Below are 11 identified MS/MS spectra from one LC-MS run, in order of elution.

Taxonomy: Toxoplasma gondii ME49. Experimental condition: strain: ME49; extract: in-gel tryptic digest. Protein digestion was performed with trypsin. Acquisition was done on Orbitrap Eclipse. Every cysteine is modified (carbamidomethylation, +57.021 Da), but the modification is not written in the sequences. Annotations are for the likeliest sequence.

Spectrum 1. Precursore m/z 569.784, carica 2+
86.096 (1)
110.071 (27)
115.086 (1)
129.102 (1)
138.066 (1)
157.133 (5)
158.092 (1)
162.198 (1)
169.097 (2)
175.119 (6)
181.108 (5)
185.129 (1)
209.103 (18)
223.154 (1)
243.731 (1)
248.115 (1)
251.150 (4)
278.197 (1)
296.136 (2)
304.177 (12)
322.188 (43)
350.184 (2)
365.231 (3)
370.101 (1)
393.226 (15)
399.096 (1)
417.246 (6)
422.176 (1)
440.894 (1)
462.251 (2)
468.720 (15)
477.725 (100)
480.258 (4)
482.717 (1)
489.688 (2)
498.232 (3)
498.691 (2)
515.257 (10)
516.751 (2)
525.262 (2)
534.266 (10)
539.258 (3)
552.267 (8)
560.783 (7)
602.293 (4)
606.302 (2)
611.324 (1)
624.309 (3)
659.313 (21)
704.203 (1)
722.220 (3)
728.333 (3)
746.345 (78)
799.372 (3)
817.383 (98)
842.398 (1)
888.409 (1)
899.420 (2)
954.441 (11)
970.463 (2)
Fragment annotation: y1 (175.119); y5 (515.257); y6 (602.293); y7 (659.313); y8 (746.345); y9 (817.383); y10 (954.441); y10++ (477.725); y11++ (534.266); b2 (185.129); b3 (322.188); b4 (393.226); b5 (480.258); b7 (624.309); y1-NH3 (158.092); y5-NH3 (498.232); y8-H2O (728.333); y9-H2O (799.372); y10-H2O++ (468.720); y11-H2O++ (525.262); b3-H2O (304.177); b5-H2O (462.251); b7-H2O (606.302); a2 (157.133); a4 (365.231); prec-H2O++ (560.783); int HA-CO (181.108); int HA (209.103); int LH-CO (223.154); int LH (251.150); int HAS (296.136); L/I immonium (86.096); H immonium (110.071)
First choice: ALHASGSPGGER - confident
Bonds covered: 8 of 11 | Protein match: FUSE-binding protein 2 / KH-type splicing regulatory protein (FUBP2, A0A125YI48) | Position in protein: 253-264 | Measured neutral mass: 1137.553 Da

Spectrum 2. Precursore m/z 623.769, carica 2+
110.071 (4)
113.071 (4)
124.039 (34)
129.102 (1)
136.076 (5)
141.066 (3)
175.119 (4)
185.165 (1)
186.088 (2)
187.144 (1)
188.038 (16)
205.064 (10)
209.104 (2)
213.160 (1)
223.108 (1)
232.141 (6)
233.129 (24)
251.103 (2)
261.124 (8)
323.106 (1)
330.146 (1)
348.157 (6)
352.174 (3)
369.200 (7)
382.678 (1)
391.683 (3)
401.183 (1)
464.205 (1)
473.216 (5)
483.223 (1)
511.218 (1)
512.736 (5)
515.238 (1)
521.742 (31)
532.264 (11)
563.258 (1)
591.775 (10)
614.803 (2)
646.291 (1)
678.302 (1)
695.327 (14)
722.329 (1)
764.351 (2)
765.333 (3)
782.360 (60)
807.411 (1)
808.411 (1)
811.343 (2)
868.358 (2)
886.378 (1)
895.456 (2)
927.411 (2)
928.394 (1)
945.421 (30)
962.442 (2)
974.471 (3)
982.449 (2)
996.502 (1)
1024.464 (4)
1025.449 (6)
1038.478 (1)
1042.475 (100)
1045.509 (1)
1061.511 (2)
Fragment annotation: y1 (175.119); y2 (232.141); y3 (369.200); y4 (532.264); y5 (695.327); y6 (782.360); y6++ (391.683); y7 (945.421); y7++ (473.216); y8 (1042.475); y8++ (521.742); b2 (205.064); y3-NH3 (352.174); y4-NH3 (515.238); y5-NH3 (678.302); y6-H2O (764.351); y6-NH3 (765.333); y6-H2O++ (382.678); y7-H2O (927.411); y7-NH3 (928.394); y7-H2O++ (464.205); y8-H2O (1024.464); y8-NH3 (1025.449); y8-H2O++ (512.736); b2-CH4SO (141.066); b4-CH4SO (401.183); prec-CH4SO++ (591.775); int YS-CO (223.108); int PY-CO (233.129); int YS (251.103); int PY (261.124); int PYS-H2O (330.146); int PYS (348.157); int PYSY (511.218); int PYSYYH (811.343); H immonium (110.071); Y immonium (136.076)
First choice: GM[Oxidation]PYSYYHGR - confident
Bonds covered: 8 of 9 | Protein match: Ribosomal protein RPL21 (RPL21, A0A125YMU0) | Position in protein: 51-60 | Measured neutral mass: 1245.523 Da

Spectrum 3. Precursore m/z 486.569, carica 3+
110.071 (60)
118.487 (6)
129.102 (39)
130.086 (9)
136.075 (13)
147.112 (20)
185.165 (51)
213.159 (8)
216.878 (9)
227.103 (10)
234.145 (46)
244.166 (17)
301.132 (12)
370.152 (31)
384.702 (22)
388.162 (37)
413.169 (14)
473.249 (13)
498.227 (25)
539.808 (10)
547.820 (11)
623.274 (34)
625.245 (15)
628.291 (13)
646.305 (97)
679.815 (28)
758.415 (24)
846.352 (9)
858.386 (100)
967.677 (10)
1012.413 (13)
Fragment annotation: y1 (147.112); y2 (234.145); y6 (646.305); y8 (858.386); y9++ (498.227); y11++ (623.274); y12++ (679.815); b2 (213.159); y1-H2O (129.102); y1-NH3 (130.086); y6-H2O (628.291); a2 (185.165); int PE (227.103); int YH (301.132); int SYH-H2O (370.152); int SYH (388.162); int DPEA (413.169); int PDPEAD (625.245); H immonium (110.071); Y immonium (136.075)
First choice: VLSYHPDPEADSK - confident
Bonds covered: 7 of 12 | Protein match: Uncharacterized protein (TGME49_235380, S8EZW4) | Position in protein: 402-414 | Measured neutral mass: 1456.685 Da

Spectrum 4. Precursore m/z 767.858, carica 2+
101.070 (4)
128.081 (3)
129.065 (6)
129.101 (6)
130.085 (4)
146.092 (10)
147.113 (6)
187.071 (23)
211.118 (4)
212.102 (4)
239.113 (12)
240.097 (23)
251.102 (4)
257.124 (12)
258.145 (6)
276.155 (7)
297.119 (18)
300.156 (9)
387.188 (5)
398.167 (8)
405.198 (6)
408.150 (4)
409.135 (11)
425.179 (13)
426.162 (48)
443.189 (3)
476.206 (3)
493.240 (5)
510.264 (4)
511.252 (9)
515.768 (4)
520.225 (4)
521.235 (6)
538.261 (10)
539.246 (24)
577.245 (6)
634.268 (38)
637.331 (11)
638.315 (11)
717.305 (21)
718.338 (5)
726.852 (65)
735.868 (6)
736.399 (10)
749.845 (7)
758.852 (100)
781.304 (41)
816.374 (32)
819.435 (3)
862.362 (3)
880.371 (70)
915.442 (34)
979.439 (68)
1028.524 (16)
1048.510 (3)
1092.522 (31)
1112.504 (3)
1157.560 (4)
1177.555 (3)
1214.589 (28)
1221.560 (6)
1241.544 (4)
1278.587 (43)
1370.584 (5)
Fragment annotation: y1 (147.113); y2 (276.155); y3 (405.198); y4 (520.225); y5 (577.245); y6 (634.268); y7 (781.304); y8 (880.371); y9 (979.439); y10 (1092.522); y11 (1221.560); y12 (1278.587); b2 (257.124); b4 (443.189); y1-H2O (129.101); y1-NH3 (130.085); y2-H2O (258.145); y3-H2O (387.188); y7-CH4SO (717.305); y8-CH4SO (816.374); y8-H2O (862.362); y9-CH4SO (915.442); y10-CH4SO (1028.524); y11-CH4SO (1157.560); y12-CH4SO (1214.589); b2-H2O (239.113); b2-NH3 (240.097); b3-NH3 (297.119); b4-H2O (425.179); b4-NH3 (426.162); b5-H2O (538.261); b5-NH3 (539.246); b6-H2O (637.331); b6-NH3 (638.315); b7-H2O (736.399); b11-H2O (1112.504); b12-H2O (1241.544); b13-H2O (1370.584); a1 (101.070); prec-H2O++ (758.852); int GE (187.071); int GEI (300.156)
First choice: QQGEIVVM[Oxidation]GGDEEK - confident
Bonds covered: 12 of 13 | Protein match: Eukaryotic translation initiation factor 2 subunit 1 (TGME49_313230, A0A125YGI3) | Position in protein: 284-297 | Measured neutral mass: 1533.701 Da

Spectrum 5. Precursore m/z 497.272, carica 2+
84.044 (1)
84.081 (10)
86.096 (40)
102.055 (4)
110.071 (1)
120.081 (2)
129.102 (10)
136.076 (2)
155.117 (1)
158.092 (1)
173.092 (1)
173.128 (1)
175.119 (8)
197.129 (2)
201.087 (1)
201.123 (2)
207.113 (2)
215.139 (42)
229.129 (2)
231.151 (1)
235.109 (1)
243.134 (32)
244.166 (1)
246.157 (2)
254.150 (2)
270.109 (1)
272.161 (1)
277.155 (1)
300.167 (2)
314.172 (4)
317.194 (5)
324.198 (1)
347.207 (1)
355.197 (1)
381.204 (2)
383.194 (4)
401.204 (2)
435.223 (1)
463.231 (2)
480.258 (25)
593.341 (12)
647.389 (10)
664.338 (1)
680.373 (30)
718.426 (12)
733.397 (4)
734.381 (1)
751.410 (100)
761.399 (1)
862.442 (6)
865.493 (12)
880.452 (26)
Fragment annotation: y1 (175.119); y2 (246.157); y3 (317.194); y4 (480.258); y5 (593.341); y6 (680.373); y7 (751.410); y8 (880.452); b2 (243.134); b3 (314.172); b4 (401.204); y1-NH3 (158.092); y2-NH3 (229.129); y3-NH3 (300.167); y4-NH3 (463.231); y7-H2O (733.397); y7-NH3 (734.381); y8-H2O (862.442); b4-H2O (383.194); a2 (215.139); int EA-CO (173.092); int SI-CO (173.128); int EA (201.087); int SI (201.123); int YA-CO (207.113); int YA (235.109); int ASI-H2O (254.150); int ASI (272.161); int IY (277.155); int ASIY (435.223); E-H2O immonium (84.044); L/I immonium (86.096); E immonium (102.055); Y immonium (136.076)
First choice: LEASIYAAR - confident
Bonds covered: 8 of 8 | Protein match: DnaK family protein (TGME49_226830, S8F106) | Position in protein: 714-722 | Measured neutral mass: 992.529 Da

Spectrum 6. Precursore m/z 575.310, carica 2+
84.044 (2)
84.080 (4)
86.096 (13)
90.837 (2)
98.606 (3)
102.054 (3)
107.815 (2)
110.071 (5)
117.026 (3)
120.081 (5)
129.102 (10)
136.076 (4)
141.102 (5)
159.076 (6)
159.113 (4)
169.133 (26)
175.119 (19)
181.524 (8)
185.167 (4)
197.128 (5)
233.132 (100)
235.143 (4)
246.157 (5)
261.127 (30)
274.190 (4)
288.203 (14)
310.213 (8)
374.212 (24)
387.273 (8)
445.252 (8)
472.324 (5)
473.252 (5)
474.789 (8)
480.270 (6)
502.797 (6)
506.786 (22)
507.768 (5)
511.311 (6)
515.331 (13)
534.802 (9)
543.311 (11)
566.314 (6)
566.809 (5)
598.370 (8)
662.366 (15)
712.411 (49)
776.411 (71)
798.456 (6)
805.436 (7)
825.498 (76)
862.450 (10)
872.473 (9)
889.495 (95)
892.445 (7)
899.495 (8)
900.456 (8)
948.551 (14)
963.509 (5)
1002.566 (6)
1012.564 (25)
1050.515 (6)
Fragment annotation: y1 (175.119); y2 (288.203); y3 (387.273); y4 (515.331); y5 (662.366); y6 (776.411); y7 (889.495); y7++ (445.252); b2 (261.127); b3 (374.212); y5-CH4SO (598.370); y6-CH4SO (712.411); y7-CH4SO (825.498); y7-NH3 (872.473); b2-CH4SO (197.128); b3-CH4SO (310.213); a2 (233.132); prec-CH4SO++ (543.311); Q-NH3 immonium (84.044); L/I immonium (86.096)
First choice: M[Oxidation]ILNM[Oxidation]QVIR - confident
Bonds covered: 7 of 8 | Protein match: Inner membrane complex protein IMC2A (IMC2A, S8G6H2) | Position in protein: 954-962 | Measured neutral mass: 1148.605 Da

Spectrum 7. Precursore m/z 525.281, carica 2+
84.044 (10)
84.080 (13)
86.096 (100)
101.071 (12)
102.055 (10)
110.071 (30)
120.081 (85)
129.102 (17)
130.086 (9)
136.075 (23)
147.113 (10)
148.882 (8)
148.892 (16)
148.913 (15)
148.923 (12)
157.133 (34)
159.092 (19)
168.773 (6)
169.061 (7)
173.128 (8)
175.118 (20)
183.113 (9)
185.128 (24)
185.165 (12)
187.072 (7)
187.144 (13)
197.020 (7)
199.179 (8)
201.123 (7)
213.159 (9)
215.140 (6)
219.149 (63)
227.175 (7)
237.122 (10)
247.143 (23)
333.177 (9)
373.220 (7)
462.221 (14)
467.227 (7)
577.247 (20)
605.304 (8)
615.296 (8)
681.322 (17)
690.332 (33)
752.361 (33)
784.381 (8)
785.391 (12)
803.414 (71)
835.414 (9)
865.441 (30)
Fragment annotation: y1 (147.113); y3 (333.177); y4 (462.221); y5 (577.247); y6 (690.332); y7 (803.414); b2 (247.143); y1-H2O (129.102); y1-NH3 (130.086); a2 (219.149); int VI-CO (185.165); int AD (187.072); int IL-CO (199.179); int VI (213.159); int IL (227.175); E-H2O immonium (84.044); K-NH3 immonium (84.080); L/I immonium (86.096); E immonium (102.055); F immonium (120.081)
First choice: FVILDEADK - confident
Bonds covered: 6 of 8 | Protein match: RNA helicase (TGME49_264160, S8F288) | Position in protein: 437-445 | Measured neutral mass: 1048.547 Da

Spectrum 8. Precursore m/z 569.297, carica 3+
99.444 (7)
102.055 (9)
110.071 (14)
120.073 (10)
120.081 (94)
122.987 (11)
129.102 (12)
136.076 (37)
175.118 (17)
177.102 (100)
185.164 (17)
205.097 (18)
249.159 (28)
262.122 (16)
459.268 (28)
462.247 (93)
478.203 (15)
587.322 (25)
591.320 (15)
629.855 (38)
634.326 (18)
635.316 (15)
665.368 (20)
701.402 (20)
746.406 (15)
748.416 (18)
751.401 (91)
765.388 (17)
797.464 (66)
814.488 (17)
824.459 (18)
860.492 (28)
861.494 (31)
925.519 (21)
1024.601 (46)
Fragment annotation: y1 (175.118); y5 (459.268); y6 (587.322); y8 (797.464); y9 (925.519); y10 (1024.601); y12++ (629.855); y13++ (665.368); y15++ (751.401); b2 (205.097); b3 (262.122); a2 (177.102); int PHVQ (462.247); H immonium (110.071); F immonium (120.081)
First choice: GFGDAPHVQPLQGGLGR - confident
Bonds covered: 10 of 16 | Protein match: DNA 3'-5' helicase (TGME49_269660, S8G9E4) | Position in protein: 938-954 | Measured neutral mass: 1704.869 Da

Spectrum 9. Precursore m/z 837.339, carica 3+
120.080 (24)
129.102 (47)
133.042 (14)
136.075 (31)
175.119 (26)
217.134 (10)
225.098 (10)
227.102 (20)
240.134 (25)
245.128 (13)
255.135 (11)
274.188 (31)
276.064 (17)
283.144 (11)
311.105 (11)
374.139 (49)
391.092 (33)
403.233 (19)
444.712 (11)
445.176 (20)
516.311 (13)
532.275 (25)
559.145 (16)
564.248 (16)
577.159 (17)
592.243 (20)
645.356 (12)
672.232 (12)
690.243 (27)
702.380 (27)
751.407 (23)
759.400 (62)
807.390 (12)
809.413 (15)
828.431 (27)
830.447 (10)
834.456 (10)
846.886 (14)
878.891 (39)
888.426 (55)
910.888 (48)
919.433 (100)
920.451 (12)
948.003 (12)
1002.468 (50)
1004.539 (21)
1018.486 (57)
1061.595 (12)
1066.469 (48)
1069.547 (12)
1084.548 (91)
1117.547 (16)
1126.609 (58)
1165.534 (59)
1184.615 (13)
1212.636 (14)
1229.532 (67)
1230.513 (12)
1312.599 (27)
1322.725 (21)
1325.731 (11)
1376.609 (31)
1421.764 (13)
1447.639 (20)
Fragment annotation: y1 (175.119); y2 (274.188); y3 (403.233); y4 (532.275); y5 (645.356); y6 (702.380); y7 (759.400); y8 (919.433); y9 (1066.469); y10 (1229.532); y11 (1376.609); y12 (1447.639); y15++ (910.888); b5 (577.159); b6 (690.243); y9-CH4SO (1002.468); y10-CH4SO (1165.534); y11-CH4SO (1312.599); y15-CH4SO++ (878.891); b5-H2O (559.145); b6-H2O (672.232); int PEM[Oxidation] (374.139); int CDD (391.092); int PEM[Oxidation]A (445.176); int PEM[Oxidation]AF (592.243); F immonium (120.080); C(cam) immonium (133.042); Y immonium (136.075)
First choice: GECDDLPEM[Oxidation]AFYM[Oxidation]CGGLEEVR - confident
Bonds covered: 14 of 20 | Protein match: ATP synthase subunit beta (ATPB, A0A125YYY5) | Position in protein: 526-546 | Measured neutral mass: 2508.995 Da
Probable second peptide in the scan: EKPFLQVQDVIKPVPCDVEIR [z=3] - y7 (888.426); y9 (1084.548); y10 (1212.636); y11 (1325.731)

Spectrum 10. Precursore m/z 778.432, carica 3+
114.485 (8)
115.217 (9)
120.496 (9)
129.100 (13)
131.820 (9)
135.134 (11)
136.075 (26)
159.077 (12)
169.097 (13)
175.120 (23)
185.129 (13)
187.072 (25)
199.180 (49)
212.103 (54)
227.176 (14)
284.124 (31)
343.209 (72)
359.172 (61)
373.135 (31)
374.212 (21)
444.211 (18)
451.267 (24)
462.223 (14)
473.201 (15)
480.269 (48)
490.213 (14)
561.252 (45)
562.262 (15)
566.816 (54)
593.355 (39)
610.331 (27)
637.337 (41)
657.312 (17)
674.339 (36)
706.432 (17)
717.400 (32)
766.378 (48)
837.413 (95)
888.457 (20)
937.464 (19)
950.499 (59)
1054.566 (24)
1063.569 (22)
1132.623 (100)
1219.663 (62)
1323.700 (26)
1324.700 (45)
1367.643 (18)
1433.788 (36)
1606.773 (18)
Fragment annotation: y1 (175.120); y3 (343.209); y4 (480.269); y5 (593.355); y6 (706.432); y10 (1132.623); y10++ (566.816); y11 (1219.663); y11++ (610.331); y13 (1433.788); y13++ (717.400); b2 (227.176); a2 (199.180); int PNF (359.172); int PNFM (490.213); int PNFMA (561.252)
First choice: LLPNFMAITLSPSNQIIHPAR - probable
Bonds covered: 9 of 20 | Protein match: NAD/NADP octopine/nopaline dehydrogenase, alpha-helical domain-containing protein (TGME49_290200, A0A125YGZ5) | Position in protein: 207-227 | Measured neutral mass: 2332.274 Da

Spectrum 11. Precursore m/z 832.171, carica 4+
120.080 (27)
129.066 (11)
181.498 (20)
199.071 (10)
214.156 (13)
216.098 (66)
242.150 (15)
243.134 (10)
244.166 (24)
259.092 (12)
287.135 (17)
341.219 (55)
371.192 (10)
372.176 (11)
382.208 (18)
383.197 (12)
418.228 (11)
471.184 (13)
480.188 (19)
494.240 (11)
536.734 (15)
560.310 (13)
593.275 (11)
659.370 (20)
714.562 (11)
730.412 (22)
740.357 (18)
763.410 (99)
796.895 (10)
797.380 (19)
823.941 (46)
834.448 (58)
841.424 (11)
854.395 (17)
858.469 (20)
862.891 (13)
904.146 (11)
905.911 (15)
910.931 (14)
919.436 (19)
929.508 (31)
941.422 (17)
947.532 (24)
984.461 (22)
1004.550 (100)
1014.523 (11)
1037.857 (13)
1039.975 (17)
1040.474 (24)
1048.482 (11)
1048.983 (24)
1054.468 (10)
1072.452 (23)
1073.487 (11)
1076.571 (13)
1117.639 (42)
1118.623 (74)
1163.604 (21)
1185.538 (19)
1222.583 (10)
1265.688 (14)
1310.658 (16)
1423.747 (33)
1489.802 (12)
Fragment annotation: y2 (244.166); y3 (341.219); y7 (763.410); y7++ (382.208); y8 (834.448); y9 (947.532); y10 (1004.550); y11 (1117.639); b2 (216.098); b3 (287.135); b15++ (862.891); b16++ (919.436); b18++ (1048.482); b2-NH3 (199.071); int QI-CO (214.156); int QI (242.150); int LE (243.134); int EE (259.092); int LEQ (371.192); int IEE (372.176); b18++ iso1 (1048.983)
First choice: TNASENPEEREPLEQIEEILGLAPSTHPPK - probable
Bonds covered: 12 of 29 | Protein match: Kinesin heavy chain, putative (TGME49_273560, A0A125YU28) | Position in protein: 1089-1118 | Measured neutral mass: 3324.655 Da
Probable second peptide in the scan: EGIHCNM[Oxidation]TLLFSFAQAVAAAEAK [z=3] - y4 (418.228); y7 (659.370); y8 (730.412); y9 (858.469); y10 (929.508); b9 (1072.452); y11 (1076.571); y12 (1163.604); b10 (1185.538)